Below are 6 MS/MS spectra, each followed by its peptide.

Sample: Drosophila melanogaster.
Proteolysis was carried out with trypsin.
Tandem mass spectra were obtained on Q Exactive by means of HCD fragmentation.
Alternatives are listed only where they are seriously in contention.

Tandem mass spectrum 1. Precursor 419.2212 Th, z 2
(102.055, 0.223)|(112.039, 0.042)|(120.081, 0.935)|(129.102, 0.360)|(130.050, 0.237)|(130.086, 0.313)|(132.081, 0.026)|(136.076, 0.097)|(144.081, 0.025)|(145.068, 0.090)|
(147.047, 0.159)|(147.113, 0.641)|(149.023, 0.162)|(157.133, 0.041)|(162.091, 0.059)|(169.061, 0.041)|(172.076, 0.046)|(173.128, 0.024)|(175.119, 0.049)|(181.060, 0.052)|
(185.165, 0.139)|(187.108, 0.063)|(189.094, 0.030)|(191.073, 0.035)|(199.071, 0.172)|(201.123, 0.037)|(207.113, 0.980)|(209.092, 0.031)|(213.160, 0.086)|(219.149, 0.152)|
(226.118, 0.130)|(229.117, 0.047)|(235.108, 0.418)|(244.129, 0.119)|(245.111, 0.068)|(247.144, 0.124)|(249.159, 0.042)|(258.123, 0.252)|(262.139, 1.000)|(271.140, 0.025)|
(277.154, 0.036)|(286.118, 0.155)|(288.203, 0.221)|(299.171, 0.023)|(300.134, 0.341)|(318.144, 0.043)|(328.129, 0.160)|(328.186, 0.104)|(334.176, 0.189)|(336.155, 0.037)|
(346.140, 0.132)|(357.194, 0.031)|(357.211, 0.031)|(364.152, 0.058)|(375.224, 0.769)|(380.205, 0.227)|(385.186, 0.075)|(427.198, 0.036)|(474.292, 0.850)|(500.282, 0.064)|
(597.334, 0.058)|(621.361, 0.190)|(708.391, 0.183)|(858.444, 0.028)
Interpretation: [+42.0106]-SSFVLDK - 99%
Error: -0.2 ppm; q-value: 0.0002; Protein match: FACT complex subunit spt16 (dre4, Q8IRG6); Species: Drosophila melanogaster; Order not shown by the fragments: none
Identified fragments: a1 = 102.055 | imm F = 120.081 | y1-H2O = 129.102 | b1 = 130.050 | y1-NH3 = 130.086 | y1 = 147.113 | int VL-CO = 185.165 | b2-H2O = 199.071 | int LD-CO = 201.123 | int SF-CO = 207.113 | int VL = 213.160 | int FV-CO = 219.149 | int LD = 229.117 | int SF = 235.108 | y2-H2O = 244.129 | y2-NH3 = 245.111 | int FV = 247.144 | y2 = 262.139 | int VLD = 328.186 | int SFV = 334.176 | a3 = 336.155 | b3-H2O = 346.140 | y3-H2O = 357.211 | b3 = 364.152 | y3 = 375.224 | y4 = 474.292 | y5 = 621.361 | y6 = 708.391

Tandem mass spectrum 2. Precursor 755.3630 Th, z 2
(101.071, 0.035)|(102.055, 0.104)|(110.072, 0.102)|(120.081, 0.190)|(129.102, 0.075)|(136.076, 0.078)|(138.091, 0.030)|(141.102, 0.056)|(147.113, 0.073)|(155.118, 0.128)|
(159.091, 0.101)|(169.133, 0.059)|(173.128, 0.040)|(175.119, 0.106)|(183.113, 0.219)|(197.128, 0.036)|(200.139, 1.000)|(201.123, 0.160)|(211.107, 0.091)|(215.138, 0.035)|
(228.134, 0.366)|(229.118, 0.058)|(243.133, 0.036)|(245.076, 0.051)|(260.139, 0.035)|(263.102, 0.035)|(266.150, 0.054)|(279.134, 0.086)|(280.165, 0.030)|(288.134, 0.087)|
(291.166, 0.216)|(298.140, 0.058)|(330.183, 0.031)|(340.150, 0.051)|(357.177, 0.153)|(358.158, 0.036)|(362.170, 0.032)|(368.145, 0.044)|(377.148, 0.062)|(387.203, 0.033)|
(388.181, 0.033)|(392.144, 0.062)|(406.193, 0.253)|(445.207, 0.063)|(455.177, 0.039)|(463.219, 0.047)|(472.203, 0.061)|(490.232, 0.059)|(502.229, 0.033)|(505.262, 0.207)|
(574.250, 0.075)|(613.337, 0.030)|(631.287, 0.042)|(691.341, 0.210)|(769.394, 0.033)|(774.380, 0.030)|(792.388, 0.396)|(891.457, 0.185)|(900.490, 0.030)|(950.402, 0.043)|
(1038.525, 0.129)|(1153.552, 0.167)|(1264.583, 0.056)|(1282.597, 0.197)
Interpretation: NLEDFVTWVDGSK - 99%
Error: -2.2 ppm; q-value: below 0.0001; Protein match: U3 small nucleolar ribonucleoprotein protein IMP3 (mRpS4, Q7JZ53); Species: Drosophila melanogaster; Order not shown by the fragments: N1-L2, G11-S12
Identified fragments: imm E = 102.055 | imm F = 120.081 | y1-H2O = 129.102 | y1 = 147.113 | imm W = 159.091 | int VT-CO = 173.128 | int VT-H2O = 183.113 | a2 = 200.139 | int VT = 201.123 | b2-NH3 = 211.107 | int LE-CO = 215.138 | b2 = 228.134 | int LE = 243.133 | int ED = 245.076 | int TW-CO = 260.139 | int DF = 263.102 | int TW = 288.134 | y3 = 291.166 | b3-NH3 = 340.150 | b3 = 357.177 | int LED = 358.158 | int DFV = 362.170 | int VTW = 387.203 | y4-H2O = 388.181 | int EDF = 392.144 | y4 = 406.193 | b4-NH3 = 455.177 | int DFVT = 463.219 | b4 = 472.203 | int TWVD = 502.229 | y5 = 505.262 | y6 = 691.341 | y7-H2O = 774.380 | y7 = 792.388 | y8 = 891.457 | y9 = 1038.525 | y10 = 1153.552 | y11-H2O = 1264.583 | y11 = 1282.597

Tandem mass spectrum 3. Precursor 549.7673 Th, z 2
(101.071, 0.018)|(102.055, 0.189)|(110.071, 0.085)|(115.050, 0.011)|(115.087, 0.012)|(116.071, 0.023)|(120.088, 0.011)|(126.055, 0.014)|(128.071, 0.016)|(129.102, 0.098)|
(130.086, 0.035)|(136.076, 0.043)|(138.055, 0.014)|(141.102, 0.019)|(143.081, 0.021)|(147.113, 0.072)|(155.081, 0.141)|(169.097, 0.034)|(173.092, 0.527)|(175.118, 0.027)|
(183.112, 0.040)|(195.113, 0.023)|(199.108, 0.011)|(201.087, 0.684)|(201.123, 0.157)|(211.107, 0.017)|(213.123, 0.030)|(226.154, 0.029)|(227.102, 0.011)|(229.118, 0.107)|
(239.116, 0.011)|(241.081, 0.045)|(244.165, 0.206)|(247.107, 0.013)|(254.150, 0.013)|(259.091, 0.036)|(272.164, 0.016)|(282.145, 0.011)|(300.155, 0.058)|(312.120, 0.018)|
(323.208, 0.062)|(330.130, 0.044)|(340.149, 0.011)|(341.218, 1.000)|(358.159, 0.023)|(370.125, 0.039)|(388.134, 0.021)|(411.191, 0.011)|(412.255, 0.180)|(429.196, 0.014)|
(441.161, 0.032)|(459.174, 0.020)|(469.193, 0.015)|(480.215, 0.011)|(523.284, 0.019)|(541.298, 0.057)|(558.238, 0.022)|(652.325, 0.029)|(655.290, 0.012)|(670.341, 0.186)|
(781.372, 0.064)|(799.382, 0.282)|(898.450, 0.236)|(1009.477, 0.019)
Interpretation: AEVEEEAPPK - 99%
Error: -3.7 ppm; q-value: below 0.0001; Order not shown by the fragments: A1-E2
Identified fragments: imm E = 102.055 | y1-H2O = 129.102 | y1-NH3 = 130.086 | int AP-CO = 141.102 | y1 = 147.113 | int AP = 169.097 | a2 = 173.092 | int PP = 195.113 | b2 = 201.087 | int EV-CO = 201.123 | int EV-H2O = 211.107 | y2-H2O = 226.154 | int EV = 229.118 | int EE-H2O = 241.081 | y2 = 244.165 | int EE = 259.091 | a3 = 272.164 | b3-H2O = 282.145 | b3 = 300.155 | int EEA-H2O = 312.120 | y3-H2O = 323.208 | int EEA = 330.130 | int EVE-H2O = 340.149 | y3 = 341.218 | int EVE = 358.159 | int EEE-H2O = 370.125 | int EEE = 388.134 | b4-H2O = 411.191 | y4 = 412.255 | b4 = 429.196 | int EEEA = 459.174 | y5-H2O = 523.284 | y5 = 541.298 | b5 = 558.238 | y6-H2O = 652.325 | y6 = 670.341 | y7-H2O = 781.372 | y7 = 799.382 | y8 = 898.450 | y9-H2O = 1009.477

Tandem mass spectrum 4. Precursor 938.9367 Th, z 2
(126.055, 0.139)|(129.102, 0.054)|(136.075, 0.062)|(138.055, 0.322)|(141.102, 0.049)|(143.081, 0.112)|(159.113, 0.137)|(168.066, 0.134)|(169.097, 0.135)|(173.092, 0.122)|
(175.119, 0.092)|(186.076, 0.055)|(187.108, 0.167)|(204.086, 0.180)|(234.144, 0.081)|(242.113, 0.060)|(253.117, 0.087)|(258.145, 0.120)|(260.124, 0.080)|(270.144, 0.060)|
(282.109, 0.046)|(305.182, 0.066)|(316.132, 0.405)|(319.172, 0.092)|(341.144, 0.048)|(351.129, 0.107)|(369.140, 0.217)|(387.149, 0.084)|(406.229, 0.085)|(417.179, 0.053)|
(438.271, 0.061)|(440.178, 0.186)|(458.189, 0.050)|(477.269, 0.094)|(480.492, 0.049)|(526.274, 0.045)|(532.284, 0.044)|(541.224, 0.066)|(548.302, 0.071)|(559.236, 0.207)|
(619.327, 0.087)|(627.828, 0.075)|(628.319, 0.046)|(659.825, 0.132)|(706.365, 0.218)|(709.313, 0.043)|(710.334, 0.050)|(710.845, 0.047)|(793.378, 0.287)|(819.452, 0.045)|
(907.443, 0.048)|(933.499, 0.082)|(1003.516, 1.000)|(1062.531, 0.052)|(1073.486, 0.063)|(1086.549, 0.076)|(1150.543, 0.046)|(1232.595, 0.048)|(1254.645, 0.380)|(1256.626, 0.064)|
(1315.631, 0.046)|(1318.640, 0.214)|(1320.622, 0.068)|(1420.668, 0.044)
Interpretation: [-17.0265]-QSTSATPAM[+15.9949]PISSSNVGSR - 99%
Error: -2.3 ppm; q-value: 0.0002; Order not shown by the fragments: Q1-S4, P7-A8, P10-I11, N15-V16, G17-S18
Identified fragments: y1 = 175.119 | int TSA-H2O = 242.113 | int TSA = 260.124 | int ATP = 270.144 | b3-H2O = 282.109 | int PAM[+15.9949] = 316.132 | y3 = 319.172 | b4-H2O = 369.140 | b4 = 387.149 | int TPAM[+15.9949] = 417.179 | b5-H2O = 440.178 | b5 = 458.189 | y5 = 532.284 | b6-H2O = 541.224 | b6 = 559.236 | y13-CH4SO 2+ = 627.828 | y13 2+ = 659.825 | b8-H2O = 709.313 | y8 = 793.378 | y10 = 1003.516 | y11-CH4SO = 1086.549 | y11 = 1150.543 | y13-CH4SO = 1254.645 | y13 = 1318.640

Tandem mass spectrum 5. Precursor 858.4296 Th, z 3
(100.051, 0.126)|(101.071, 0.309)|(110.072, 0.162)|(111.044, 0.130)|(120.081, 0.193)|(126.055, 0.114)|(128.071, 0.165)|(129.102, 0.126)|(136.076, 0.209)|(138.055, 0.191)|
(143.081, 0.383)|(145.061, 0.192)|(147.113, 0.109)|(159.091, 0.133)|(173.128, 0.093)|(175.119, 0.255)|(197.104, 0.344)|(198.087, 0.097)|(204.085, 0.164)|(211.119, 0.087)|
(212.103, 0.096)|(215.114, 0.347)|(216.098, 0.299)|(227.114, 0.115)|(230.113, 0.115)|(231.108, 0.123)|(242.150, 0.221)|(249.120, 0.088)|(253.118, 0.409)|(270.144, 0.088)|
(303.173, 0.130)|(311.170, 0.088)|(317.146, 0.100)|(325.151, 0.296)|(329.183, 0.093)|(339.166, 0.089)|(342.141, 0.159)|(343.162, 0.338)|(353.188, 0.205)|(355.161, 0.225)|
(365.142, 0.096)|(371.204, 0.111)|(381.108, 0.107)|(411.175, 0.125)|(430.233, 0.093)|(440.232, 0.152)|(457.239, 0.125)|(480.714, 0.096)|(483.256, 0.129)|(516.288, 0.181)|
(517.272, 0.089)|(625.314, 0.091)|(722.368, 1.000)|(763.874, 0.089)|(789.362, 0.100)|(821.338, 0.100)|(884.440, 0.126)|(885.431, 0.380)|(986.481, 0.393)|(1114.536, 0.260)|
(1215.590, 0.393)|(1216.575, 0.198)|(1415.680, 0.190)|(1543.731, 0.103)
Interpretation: SGSQTSQIQIQSLTQTYPNAHQR - 99%
Error: +1.5 ppm; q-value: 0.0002; Protein match: Isoform I of Disks large 1 tumor suppressor protein (dlg1, P31007-7); Species: Drosophila melanogaster; Order not shown by the fragments: S1-G2, S3-I8, Q9-I10, S12-L13, N19-A20
Identified fragments: imm Q = 101.071 | imm H = 110.072 | imm Y = 136.076 | b2 = 145.061 | y1 = 175.119 | y2 = 303.173 | int SQI-H2O = 311.170 | int SQT = 317.146 | int SQI = 329.183 | b4-H2O = 342.141 | y3 = 440.232 | int SQIQ = 457.239 | y5 = 625.314 | y6 = 722.368 | y13-NH3 2+ = 763.874 | b8 = 789.362 | y15-NH3 2+ = 884.440 | y7 = 885.431 | y8 = 986.481 | y9 = 1114.536 | y10 = 1215.590 | y12 = 1415.680 | y13 = 1543.731

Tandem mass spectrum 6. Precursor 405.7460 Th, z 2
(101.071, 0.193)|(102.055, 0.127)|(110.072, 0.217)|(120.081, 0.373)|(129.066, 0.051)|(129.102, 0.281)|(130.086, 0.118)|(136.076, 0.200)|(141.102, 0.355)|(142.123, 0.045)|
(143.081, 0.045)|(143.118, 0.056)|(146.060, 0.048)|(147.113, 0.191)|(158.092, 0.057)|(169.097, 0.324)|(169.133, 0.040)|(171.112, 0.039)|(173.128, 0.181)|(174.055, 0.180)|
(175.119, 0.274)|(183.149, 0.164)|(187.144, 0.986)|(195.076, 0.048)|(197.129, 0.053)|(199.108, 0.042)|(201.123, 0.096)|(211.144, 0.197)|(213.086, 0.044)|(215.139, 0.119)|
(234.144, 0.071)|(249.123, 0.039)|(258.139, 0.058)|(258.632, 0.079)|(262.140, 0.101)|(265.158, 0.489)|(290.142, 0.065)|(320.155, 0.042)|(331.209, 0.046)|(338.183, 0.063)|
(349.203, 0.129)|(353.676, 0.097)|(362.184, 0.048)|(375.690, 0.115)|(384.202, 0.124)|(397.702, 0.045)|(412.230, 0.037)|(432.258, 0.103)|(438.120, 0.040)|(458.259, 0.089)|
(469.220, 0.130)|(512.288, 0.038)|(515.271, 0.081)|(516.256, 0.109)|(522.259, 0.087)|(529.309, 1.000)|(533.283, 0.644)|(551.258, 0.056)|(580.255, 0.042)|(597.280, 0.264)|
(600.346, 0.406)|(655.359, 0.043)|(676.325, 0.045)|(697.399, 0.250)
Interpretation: LPAPTVGR - 99%
Error: +1.9 ppm; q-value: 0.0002; Protein match: RE52507p (Incenp, Q8IGP7); Species: Drosophila melanogaster; Order not shown by the fragments: V6-G7
Identified fragments: y1-NH3 = 158.092 | y1 = 175.119 | a2 = 183.149 | b2 = 211.144 | y5 2+ = 265.158 | y3 = 331.209 | y7 2+ = 349.203 | y4 = 432.258 | y5-NH3 = 512.288 | y5 = 529.309 | y6 = 600.346 | y7 = 697.399